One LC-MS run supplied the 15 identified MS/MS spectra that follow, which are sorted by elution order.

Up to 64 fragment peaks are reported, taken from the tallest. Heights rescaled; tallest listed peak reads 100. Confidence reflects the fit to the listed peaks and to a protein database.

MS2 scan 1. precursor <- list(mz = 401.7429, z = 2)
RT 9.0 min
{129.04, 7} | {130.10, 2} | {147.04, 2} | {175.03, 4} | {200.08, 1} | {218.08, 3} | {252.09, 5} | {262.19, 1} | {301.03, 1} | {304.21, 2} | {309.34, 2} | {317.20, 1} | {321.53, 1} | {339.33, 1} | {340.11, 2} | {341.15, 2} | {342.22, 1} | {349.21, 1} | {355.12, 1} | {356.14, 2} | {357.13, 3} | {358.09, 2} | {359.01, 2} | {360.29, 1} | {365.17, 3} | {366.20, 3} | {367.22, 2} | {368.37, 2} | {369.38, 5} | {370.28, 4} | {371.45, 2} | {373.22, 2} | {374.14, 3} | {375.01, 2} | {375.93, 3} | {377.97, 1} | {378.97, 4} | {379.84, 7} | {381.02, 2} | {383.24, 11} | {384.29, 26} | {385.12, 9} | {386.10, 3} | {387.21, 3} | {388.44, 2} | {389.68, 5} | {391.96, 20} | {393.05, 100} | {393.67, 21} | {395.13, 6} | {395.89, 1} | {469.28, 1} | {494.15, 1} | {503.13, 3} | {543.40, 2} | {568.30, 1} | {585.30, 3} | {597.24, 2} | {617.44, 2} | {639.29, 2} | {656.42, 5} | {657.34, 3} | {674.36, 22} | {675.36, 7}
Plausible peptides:
* KGSNVVAK - 98%
Precursor error: +0.5 ppm; From protein: Class III stress response-related ATPase, AAA+ superfamily (clpC, Q18CA9)
Peaks accounted for: 129.04 y1-H2O, 147.04 y1, 218.08 y2, 393.05 p-H2O++, 393.67 p-NH3++, 585.30 b6, 674.36 y7, 675.36 y7 isotope

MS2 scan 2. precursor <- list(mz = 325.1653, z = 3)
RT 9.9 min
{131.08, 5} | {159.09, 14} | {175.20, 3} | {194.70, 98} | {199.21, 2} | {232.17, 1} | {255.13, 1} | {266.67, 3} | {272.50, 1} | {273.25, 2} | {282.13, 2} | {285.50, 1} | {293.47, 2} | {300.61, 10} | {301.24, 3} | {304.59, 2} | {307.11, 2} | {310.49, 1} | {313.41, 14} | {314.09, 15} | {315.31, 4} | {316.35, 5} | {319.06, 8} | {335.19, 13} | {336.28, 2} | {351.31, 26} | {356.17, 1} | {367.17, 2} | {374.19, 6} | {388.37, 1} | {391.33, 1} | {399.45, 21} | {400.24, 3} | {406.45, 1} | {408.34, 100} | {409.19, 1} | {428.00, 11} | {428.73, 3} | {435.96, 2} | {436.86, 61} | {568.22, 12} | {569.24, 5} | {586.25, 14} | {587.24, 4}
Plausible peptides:
* TGNTPDGRR - 99%
Precursor error: +0.4 ppm; From protein: Formate acetyltransferase (plfB, Q189V5)
Peaks accounted for: 131.08 a2, 159.09 b2, 175.20 y1, 194.70 y3++, 300.61 y5++, 313.41 b7-H2O++ or y2-H2O, 351.31 y6++, 374.19 b4, 399.45 y7-H2O++, 408.34 y7++, 428.00 y8-H2O++, 436.86 y8++, 568.22 b6-H2O, 586.25 b6, 587.24 b6 isotope

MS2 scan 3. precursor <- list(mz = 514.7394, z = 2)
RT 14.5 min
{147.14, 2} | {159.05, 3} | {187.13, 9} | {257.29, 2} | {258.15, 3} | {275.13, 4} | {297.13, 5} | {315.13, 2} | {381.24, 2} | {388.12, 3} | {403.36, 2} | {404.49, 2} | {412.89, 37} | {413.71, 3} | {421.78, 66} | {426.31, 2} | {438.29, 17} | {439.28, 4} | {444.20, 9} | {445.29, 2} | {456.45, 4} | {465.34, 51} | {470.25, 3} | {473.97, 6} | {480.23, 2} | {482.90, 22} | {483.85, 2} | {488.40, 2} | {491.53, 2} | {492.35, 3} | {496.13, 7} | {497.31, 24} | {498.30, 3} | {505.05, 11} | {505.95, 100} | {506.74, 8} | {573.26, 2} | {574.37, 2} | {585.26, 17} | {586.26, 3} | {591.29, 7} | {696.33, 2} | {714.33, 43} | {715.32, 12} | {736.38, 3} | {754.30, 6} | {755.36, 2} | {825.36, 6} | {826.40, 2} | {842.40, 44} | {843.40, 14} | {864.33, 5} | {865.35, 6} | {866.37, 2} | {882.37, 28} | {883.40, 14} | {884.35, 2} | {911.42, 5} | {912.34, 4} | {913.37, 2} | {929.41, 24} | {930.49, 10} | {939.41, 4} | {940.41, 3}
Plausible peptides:
* VSQEM(ox)YQK - 99%
Precursor error: -0.2 ppm; From protein: Chaperone protein DnaK (dnaK, Q182E8)
Peaks accounted for: 147.14 y1, 159.05 a2, 187.13 b2, 258.15 y2-NH3, 275.13 y2, 297.13 b3-H2O, 315.13 b3, 412.89 y6-H2O++, 421.78 y6++, 426.31 b4-H2O, 438.29 y3, 439.28 y3 isotope, 444.20 b4, 445.29 b4 isotope, 465.34 y7++, 505.95 p-H2O++, 573.26 b5-H2O, 585.26 y4, 586.26 y4 isotope, 591.29 b5, 696.33 y5-H2O, 714.33 y5, 715.32 y5 isotope, 736.38 b6-H2O, 754.30 b6, 755.36 b6 isotope, 825.36 y6-NH3, 826.40 y6-NH3 isotope, 842.40 y6, 843.40 y6 isotope, 864.33 b7-H2O, 865.35 b7-NH3, 866.37 b7-NH3 isotope, 882.37 b7, 883.40 b7 isotope, 911.42 y7-H2O, 929.41 y7, 930.49 y7 isotope

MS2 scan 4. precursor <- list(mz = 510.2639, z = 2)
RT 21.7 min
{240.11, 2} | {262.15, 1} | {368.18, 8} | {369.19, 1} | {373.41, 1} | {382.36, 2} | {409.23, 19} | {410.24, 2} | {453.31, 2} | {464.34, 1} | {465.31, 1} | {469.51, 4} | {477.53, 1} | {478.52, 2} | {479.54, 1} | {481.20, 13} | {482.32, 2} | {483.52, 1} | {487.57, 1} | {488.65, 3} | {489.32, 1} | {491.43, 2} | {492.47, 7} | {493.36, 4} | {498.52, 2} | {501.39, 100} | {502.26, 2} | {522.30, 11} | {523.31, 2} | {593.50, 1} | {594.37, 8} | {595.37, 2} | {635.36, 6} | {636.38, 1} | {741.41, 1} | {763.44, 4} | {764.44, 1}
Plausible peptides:
* QQQLIM(ox)DK - 99%
Precursor error: +1.5 ppm; From protein: Sporulation stage II, protein E (CD630_26850, Q183C1)
Peaks accounted for: 368.18 b3-NH3, 369.19 b3-NH3 isotope, 409.23 y3, 410.24 y3 isotope, 481.20 b4-NH3, 482.32 b4-NH3 isotope, 501.39 p-H2O++, 522.30 y4, 523.31 y4 isotope, 594.37 b5-NH3, 595.37 b5-NH3 isotope, 635.36 y5, 636.38 y5 isotope, 763.44 y6, 764.44 y6 isotope

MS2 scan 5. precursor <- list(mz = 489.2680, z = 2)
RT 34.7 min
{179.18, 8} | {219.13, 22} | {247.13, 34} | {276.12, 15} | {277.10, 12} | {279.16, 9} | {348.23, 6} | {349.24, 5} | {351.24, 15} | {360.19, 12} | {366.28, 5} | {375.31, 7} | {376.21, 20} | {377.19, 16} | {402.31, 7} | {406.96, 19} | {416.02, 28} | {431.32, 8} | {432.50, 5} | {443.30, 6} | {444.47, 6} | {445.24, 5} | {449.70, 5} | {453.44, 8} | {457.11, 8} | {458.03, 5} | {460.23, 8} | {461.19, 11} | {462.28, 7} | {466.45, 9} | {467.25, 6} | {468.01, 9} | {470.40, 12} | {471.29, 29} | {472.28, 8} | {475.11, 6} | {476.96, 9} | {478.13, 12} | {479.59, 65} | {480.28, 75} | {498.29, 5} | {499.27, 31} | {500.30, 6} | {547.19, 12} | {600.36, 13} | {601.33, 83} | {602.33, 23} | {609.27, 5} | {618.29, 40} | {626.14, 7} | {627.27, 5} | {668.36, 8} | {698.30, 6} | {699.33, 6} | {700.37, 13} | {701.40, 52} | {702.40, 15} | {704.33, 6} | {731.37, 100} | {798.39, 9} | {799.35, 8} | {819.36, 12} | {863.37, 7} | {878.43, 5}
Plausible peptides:
* VFIAEAEAK - 90%
Precursor error: -1.5 ppm; From protein: DNA-directed RNA polymerase subunit beta' (rpoC, Q18CF3)
Peaks accounted for: 219.13 a2, 247.13 b2, 360.19 b3, 366.28 y7++, 431.32 b4, 480.28 p-H2O++, 547.19 y5, 618.29 y6, 731.37 y7, 878.43 y8

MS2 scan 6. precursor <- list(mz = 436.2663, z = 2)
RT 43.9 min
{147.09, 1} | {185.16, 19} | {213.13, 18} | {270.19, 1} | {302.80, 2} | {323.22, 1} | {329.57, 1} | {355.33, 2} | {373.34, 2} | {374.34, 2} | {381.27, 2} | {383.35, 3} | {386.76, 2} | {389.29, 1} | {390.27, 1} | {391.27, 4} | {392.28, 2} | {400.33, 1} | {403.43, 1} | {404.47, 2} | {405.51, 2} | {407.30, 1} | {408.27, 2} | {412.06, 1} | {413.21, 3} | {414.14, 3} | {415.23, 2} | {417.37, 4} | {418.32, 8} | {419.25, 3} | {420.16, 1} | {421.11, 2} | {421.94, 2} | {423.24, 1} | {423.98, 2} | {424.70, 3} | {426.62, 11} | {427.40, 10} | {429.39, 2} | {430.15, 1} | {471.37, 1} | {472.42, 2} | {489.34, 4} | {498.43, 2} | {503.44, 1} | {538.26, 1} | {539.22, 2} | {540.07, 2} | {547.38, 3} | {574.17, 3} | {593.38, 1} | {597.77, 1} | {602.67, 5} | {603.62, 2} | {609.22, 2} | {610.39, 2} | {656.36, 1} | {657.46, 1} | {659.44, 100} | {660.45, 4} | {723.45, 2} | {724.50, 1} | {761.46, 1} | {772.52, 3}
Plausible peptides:
* VIGIDLNK - 99%
Precursor error: +0.7 ppm; From protein: S1 RNA-binding domain-containing protein (CD630_01450, Q18CN4)
Peaks accounted for: 185.16 a2, 213.13 b2, 383.35 b4, 386.76 y7++, 489.34 y4, 659.44 y6, 660.45 y6 isotope, 772.52 y7

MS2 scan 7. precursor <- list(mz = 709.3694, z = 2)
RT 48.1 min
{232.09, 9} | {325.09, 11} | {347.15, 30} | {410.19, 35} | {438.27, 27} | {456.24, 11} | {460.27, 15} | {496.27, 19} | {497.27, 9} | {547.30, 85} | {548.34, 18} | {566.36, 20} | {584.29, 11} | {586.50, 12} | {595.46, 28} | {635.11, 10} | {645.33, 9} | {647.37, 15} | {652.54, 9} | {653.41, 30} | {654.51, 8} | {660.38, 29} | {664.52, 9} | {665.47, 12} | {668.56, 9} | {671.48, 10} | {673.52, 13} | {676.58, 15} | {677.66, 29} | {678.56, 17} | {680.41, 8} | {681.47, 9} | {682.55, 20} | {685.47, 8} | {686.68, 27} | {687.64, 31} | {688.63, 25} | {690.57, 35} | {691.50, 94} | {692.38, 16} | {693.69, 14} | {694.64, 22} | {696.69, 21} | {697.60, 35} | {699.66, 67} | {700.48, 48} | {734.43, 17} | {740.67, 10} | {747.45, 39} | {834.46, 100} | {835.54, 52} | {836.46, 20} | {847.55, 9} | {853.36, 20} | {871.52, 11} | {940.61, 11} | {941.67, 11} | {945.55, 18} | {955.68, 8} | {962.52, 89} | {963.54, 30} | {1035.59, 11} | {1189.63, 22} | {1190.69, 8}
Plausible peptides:
* EVGGIQSSISIDGR - 99%
Precursor error: +2.4 ppm; From protein: glutamine synthetase (glnA, Q18BL0)
Peaks accounted for: 232.09 y2, 325.09 b4-H2O, 347.15 y3, 438.27 b5-H2O, 456.24 b5, 460.27 y4, 547.30 y5, 548.34 y5 isotope, 566.36 b6-H2O, 584.29 b6, 595.46 y12++, 653.41 b7-H2O, 654.51 b7-H2O isotope, 660.38 y6, 671.48 b7, 747.45 y7, 834.46 y8, 835.54 y8 isotope, 871.52 b9, 962.52 y9, 963.54 y9 isotope, 1189.63 y12, 1190.69 y12 isotope

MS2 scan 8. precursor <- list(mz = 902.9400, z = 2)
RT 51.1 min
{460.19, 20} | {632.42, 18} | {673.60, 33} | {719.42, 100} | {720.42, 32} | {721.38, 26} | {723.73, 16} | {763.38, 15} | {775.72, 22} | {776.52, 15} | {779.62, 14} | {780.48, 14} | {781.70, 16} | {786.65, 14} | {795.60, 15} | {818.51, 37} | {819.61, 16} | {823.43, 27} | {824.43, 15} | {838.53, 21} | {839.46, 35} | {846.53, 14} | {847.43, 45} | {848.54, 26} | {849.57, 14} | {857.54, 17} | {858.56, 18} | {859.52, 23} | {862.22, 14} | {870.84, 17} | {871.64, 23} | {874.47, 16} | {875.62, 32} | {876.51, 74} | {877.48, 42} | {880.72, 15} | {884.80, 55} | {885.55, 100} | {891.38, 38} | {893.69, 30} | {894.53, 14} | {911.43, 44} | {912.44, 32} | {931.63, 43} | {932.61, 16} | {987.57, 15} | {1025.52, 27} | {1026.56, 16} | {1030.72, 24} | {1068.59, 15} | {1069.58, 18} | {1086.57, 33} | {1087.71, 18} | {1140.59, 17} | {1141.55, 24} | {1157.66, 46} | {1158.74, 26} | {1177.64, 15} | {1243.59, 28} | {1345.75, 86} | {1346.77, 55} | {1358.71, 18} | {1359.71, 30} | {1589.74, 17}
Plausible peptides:
* NEDTPAM(ox)VLVSEQSIR - 99%
Precursor error: -1.0 ppm; From protein: Heat shock protein 90 (Heat shock protein HtpG)(High temperature protein G) (htpG, Q18D10)
Peaks accounted for: 460.19 b4, 632.42 y5, 673.60 y12++, 719.42 y6, 720.42 y6 isotope, 781.70 y14++, 818.51 y7, 819.61 y7 isotope, 874.47 b8, 931.63 y8, 932.61 y8 isotope, 987.57 b9, 1030.72 y9, 1068.59 b10-H2O, 1069.58 b10-NH3, 1086.57 b10, 1087.71 b10 isotope, 1177.64 y10, 1345.75 y12, 1346.77 y12 isotope

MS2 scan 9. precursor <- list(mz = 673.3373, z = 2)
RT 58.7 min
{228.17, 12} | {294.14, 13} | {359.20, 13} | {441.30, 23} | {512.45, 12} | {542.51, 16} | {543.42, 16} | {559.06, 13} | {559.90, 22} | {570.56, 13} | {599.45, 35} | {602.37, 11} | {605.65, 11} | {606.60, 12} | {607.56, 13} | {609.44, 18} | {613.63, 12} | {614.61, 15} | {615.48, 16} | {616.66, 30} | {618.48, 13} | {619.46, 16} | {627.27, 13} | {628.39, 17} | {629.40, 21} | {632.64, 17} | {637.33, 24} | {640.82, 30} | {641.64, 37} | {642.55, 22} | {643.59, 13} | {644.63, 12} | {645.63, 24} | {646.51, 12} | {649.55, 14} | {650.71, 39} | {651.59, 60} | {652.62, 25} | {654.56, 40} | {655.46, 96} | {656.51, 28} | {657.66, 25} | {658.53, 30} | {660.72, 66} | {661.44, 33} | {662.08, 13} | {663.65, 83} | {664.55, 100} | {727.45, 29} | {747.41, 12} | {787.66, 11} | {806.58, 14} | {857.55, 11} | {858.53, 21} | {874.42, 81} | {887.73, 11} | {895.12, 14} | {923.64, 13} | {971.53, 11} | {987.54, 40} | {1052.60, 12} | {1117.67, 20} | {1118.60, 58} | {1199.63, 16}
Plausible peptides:
* INMIM(ox)QSAFFK - 99%
Precursor error: +2.3 ppm; From protein: Pyruvate:ferredoxin oxidoreductase (pfo, Q183B6)
Peaks accounted for: 228.17 b2, 294.14 y2, 359.20 b3, 441.30 y3, 512.45 y4, 559.90 y9++, 599.45 y5, 602.37 b5-NH3, 616.66 y10++, 619.46 b5, 664.55 p-H2O++, 727.45 y6, 747.41 b6, 874.42 y7, 987.54 y8, 1052.60 b9, 1118.60 y9, 1199.63 b10

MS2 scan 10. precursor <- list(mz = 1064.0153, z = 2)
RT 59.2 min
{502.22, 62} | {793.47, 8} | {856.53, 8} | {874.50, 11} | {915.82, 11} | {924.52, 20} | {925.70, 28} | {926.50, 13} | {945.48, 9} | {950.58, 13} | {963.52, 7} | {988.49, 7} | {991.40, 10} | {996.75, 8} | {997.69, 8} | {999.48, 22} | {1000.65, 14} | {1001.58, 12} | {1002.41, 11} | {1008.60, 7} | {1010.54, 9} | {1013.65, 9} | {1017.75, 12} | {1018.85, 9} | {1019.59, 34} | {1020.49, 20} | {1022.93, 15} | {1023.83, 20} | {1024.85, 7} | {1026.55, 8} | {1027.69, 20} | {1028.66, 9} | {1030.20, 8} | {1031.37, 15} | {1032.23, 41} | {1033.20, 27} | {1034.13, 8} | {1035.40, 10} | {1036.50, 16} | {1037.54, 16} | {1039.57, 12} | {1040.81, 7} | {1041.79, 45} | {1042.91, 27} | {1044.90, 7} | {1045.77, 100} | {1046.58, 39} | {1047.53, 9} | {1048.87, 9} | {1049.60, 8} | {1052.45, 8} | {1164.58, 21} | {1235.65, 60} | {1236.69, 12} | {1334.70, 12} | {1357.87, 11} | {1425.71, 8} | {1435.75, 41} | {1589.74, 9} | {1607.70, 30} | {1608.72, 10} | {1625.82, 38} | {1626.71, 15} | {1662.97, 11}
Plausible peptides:
* YSTLGGITVAVDDM(ox)SVPEEK - 90%
Precursor error: +3.4 ppm; From protein: DNA-directed RNA polymerase subunit beta' (rpoC, Q18CF3)
Peaks accounted for: 502.22 y4, 793.47 b8, 874.50 b9-H2O, 945.48 b10-H2O, 950.58 y8, 963.52 b10, 1164.58 y10, 1235.65 y11, 1236.69 y11 isotope, 1334.70 y12, 1435.75 y13, 1625.82 b16, 1626.71 b16 isotope, 1662.97 y16

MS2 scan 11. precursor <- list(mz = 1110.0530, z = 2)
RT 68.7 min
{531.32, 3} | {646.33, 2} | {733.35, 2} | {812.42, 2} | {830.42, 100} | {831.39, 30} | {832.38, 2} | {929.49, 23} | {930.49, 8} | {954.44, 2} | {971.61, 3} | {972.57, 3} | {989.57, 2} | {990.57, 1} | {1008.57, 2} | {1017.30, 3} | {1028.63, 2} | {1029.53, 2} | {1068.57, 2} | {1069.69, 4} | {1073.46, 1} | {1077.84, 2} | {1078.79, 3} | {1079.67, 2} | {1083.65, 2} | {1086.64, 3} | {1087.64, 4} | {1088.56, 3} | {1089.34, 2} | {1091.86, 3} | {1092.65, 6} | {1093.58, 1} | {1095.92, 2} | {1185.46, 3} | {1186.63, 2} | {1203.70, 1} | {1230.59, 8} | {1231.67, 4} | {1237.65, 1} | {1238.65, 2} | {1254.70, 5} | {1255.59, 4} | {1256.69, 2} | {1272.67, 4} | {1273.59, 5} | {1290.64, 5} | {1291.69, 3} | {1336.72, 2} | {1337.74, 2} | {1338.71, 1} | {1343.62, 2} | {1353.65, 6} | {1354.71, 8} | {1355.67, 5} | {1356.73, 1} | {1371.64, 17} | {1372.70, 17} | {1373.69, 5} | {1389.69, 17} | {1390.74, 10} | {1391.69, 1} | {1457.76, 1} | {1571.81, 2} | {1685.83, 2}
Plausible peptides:
* SVSIFNNNIDSVVPSDLNER - 99%
Precursor error: +2.2 ppm; From protein: Uncharacterized protein (CD630_27160, Q183F1)
Peaks accounted for: 531.32 y4, 646.33 y5, 733.35 y6, 812.42 y7-H2O, 830.42 y7, 831.39 y7 isotope, 929.49 y8, 930.49 y8 isotope, 971.61 b9-H2O, 972.57 b9-NH3, 1028.63 y9, 1029.53 y9 isotope, 1086.64 b10-H2O, 1087.64 b10-NH3, 1088.56 b10-NH3 isotope, 1230.59 y11, 1231.67 y11 isotope, 1272.67 b12-H2O, 1273.59 b12-NH3, 1290.64 b12, 1291.69 b12 isotope, 1343.62 y12, 1371.64 b13-H2O, 1372.70 b13-NH3, 1373.69 b13-NH3 isotope, 1389.69 b13, 1390.74 b13 isotope

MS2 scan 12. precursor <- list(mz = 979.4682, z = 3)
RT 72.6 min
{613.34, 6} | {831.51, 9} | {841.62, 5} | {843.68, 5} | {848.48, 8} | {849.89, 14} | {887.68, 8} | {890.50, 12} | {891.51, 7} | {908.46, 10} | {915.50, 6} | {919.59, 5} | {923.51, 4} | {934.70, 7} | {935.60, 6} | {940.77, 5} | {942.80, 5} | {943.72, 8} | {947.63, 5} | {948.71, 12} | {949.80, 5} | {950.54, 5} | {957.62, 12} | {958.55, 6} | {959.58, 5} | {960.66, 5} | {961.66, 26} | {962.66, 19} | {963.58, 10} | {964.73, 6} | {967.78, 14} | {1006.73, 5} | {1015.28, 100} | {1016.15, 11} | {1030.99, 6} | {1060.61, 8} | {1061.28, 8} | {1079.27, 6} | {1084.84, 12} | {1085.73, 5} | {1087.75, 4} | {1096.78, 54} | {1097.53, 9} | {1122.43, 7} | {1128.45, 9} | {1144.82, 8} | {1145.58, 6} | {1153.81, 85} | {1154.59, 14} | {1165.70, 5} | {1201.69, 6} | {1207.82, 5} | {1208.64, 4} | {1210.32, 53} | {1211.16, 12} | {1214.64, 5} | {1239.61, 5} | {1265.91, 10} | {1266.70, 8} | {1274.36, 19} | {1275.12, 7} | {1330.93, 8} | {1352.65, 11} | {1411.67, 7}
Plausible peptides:
* EFIQLNYSPYEGNDSFLAGATENTKK - 90%
Precursor error: -1.6 ppm; From protein: Formate acetyltransferase (plfB, Q189V5)
Peaks accounted for: 613.34 b5-H2O, 831.51 y8-NH3, 841.62 y16++, 848.48 y8, 849.89 y23+++, 887.68 y24+++, 890.50 b7-H2O, 908.46 b7, 919.59 y9, 1015.28 y19++, 1096.78 y20++, 1153.81 y21++, 1210.32 y22++, 1274.36 y23++, 1330.93 y24++

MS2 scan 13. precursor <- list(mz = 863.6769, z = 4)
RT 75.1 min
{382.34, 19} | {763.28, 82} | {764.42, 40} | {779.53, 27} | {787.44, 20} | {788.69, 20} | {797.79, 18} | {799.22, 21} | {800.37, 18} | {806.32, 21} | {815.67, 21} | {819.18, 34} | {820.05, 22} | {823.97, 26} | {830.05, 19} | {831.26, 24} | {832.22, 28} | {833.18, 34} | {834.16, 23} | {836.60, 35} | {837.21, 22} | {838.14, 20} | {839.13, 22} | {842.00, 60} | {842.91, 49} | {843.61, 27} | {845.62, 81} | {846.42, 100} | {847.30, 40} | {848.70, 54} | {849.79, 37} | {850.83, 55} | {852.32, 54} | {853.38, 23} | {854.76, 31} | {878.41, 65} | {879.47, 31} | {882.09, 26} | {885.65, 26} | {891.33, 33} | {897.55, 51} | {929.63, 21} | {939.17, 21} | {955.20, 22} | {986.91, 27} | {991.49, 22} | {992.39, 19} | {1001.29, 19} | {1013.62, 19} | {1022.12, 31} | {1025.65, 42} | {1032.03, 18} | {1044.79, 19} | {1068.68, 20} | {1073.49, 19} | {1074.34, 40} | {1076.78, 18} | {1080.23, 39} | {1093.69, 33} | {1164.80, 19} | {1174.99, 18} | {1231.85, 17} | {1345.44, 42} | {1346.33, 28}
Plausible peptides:
* TIYVGIGDEKVDLTANPVDSTGTNLDPSAEGFR - 90%
Precursor error: -0.2 ppm; From protein: Cell wall binding protein cwp2 (cwp2, Q183M5)
Peaks accounted for: 382.34 y7++, 763.28 y7, 764.42 y7 isotope, 819.18 b8, 820.05 b8 isotope, 833.18 y16++, 845.62 b16++, 878.41 y8, 879.47 y8 isotope, 882.09 y17++, 939.17 y18++, 991.49 y9, 1001.29 b19++, 1044.79 b20++, 1080.23 y31+++, 1345.44 b26++

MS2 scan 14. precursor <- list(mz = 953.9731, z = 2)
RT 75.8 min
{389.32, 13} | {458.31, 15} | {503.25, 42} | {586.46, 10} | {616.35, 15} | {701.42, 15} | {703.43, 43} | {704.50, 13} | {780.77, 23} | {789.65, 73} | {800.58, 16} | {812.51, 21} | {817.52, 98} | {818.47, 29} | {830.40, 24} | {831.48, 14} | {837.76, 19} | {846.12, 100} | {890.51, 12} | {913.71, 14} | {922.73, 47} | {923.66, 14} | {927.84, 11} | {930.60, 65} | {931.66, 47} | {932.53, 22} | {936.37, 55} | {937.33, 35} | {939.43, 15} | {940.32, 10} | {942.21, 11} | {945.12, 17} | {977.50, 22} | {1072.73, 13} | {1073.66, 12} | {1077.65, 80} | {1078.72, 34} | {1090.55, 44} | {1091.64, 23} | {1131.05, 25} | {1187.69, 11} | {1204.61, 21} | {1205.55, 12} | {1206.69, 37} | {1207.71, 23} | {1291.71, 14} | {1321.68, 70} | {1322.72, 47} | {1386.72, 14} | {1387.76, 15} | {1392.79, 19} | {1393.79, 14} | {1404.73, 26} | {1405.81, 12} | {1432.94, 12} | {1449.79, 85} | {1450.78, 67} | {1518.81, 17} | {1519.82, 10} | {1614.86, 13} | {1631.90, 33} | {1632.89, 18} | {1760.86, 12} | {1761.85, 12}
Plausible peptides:
* SELQGADEFLNSLNIEK - 99%
Precursor error: -0.2 ppm; From protein: Cell wall binding protein cwp13 (cwp13, Q186V9)
Peaks accounted for: 389.32 y3, 458.31 b4, 503.25 y4, 586.46 b6, 616.35 y5, 701.42 b7, 703.43 y6, 704.50 y6 isotope, 789.65 y14++, 817.52 y7, 818.47 y7 isotope, 830.40 b8, 831.48 b8 isotope, 846.12 y15++, 930.60 y8, 931.66 y8 isotope, 945.12 p-H2O++, 977.50 b9, 1077.65 y9, 1078.72 y9 isotope, 1090.55 b10, 1091.64 b10 isotope, 1204.61 b11, 1205.55 b11 isotope, 1206.69 y10, 1207.71 y10 isotope, 1291.71 b12, 1321.68 y11, 1322.72 y11 isotope, 1386.72 b13-H2O, 1387.76 b13-NH3, 1392.79 y12, 1393.79 y12 isotope, 1404.73 b13, 1405.81 b13 isotope, 1449.79 y13, 1450.78 y13 isotope, 1518.81 b14, 1519.82 b14 isotope, 1614.86 b15-NH3, 1631.90 b15, 1632.89 b15 isotope, 1760.86 b16, 1761.85 b16 isotope

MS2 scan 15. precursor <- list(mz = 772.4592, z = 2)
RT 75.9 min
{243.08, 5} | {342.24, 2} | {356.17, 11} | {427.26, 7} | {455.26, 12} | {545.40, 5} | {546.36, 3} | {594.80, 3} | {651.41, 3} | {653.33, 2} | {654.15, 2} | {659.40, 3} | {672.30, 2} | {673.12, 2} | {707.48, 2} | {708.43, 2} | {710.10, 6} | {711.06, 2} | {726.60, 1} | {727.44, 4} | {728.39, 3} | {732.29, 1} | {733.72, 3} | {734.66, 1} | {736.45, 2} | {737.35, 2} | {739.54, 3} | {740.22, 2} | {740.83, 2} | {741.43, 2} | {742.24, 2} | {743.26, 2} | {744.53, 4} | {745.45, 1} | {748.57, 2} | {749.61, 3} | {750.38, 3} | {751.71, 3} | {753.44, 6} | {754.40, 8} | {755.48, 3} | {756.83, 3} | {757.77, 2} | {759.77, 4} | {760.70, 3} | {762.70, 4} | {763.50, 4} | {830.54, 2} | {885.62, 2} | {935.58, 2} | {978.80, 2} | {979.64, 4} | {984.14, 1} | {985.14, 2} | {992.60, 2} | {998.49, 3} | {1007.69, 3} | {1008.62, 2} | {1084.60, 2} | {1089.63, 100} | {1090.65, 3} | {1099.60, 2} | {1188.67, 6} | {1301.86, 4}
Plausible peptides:
* LEIVPGYLITNLAK - 99%
Precursor error: +1.1 ppm; From protein: Glycosyltransferase (CD630_02400, Q18CX6)
Peaks accounted for: 243.08 b2, 356.17 b3, 455.26 b4, 545.40 y10++, 594.80 y11++, 651.41 y12++, 659.40 y6, 763.50 p-H2O++, 998.49 b9, 1089.63 y10, 1090.65 y10 isotope, 1099.60 b10, 1188.67 y11, 1301.86 y12

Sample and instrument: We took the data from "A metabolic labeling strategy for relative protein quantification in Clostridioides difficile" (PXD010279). The sample comes from Clostridioides difficile 630. Conditions of this sample: strain: 630Δerm; material: cells; extract: cytosolic protein fraction; medium: brain heart infusion (BHI) complex medium; time: early stationary phase; internal standard: 15N-labelled cells grown on 15N-CDCM. Enzymatic digestion was performed using trypsin. Fragment spectra were generated by CID and measured on LTQ Orbitrap Velos. The fragment scans are low resolution (about ±0.5 m/z).